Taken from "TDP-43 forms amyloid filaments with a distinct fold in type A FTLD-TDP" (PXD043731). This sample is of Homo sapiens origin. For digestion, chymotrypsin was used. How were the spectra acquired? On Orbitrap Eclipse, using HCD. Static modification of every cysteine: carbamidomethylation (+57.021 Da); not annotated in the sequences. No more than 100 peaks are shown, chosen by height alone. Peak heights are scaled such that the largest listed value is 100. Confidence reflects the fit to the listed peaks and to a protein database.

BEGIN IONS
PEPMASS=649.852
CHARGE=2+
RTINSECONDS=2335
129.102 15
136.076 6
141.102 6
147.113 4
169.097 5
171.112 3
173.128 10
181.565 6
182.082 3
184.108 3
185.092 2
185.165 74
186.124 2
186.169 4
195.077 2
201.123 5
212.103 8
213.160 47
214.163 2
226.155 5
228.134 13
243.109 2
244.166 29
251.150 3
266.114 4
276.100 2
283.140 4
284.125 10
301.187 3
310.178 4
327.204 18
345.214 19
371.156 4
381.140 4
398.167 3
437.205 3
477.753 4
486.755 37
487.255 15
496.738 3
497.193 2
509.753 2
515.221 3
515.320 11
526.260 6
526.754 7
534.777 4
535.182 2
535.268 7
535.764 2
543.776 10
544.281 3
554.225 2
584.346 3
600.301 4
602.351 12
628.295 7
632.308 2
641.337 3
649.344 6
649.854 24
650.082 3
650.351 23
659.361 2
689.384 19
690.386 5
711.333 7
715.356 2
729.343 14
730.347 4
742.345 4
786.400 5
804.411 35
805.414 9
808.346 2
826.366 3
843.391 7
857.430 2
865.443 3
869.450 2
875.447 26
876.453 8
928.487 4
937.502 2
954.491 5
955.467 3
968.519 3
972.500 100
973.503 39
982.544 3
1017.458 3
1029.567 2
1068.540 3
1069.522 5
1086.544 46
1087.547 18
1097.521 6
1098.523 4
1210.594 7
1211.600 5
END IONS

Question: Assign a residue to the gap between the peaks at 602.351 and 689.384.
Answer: The gap equals 87.033 and corresponds to serine (S), which has a residue mass of 87.032.

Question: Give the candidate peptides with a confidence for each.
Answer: VINPADSSGITPK (confidence 99%)

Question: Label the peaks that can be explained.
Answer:
  129.102 y1-18
  141.102 PA-28 internal
  147.113 y1
  169.097 PA internal
  171.112 GI internal
  184.108 NP-28 internal
  185.165 a2
  186.169 a2+i
  212.103 NP internal
  213.160 b2
  214.163 b2+i
  226.155 y2-18
  228.134 IN internal
  244.166 y2
  283.140 NPA internal
  284.125 PAD internal
  310.178 b3-17
  327.204 b3
  345.214 y3
  371.156 PADS internal
  398.167 NPAD internal
  477.753 y10-18(2+)
  486.755 y10(2+)
  487.255 y10(2+)+i
  515.320 y5
  535.268 y11-17(2+)
  543.776 y11(2+)
  544.281 y11(2+)+i
  584.346 y6-18
  602.351 y6
  641.337 precursor-17(2+)
  649.854 precursor(2+)
  650.351 precursor(2+)+i
  689.384 y7
  690.386 y7+i
  786.400 y8-18
  804.411 y8
  805.414 y8+i
  857.430 y9-18
  875.447 y9
  876.453 y9+i
  954.491 b10
  955.467 y10-17
  972.500 y10
  973.503 y10+i
  1068.540 y11-18
  1069.522 y11-17
  1086.544 y11
  1087.547 y11+i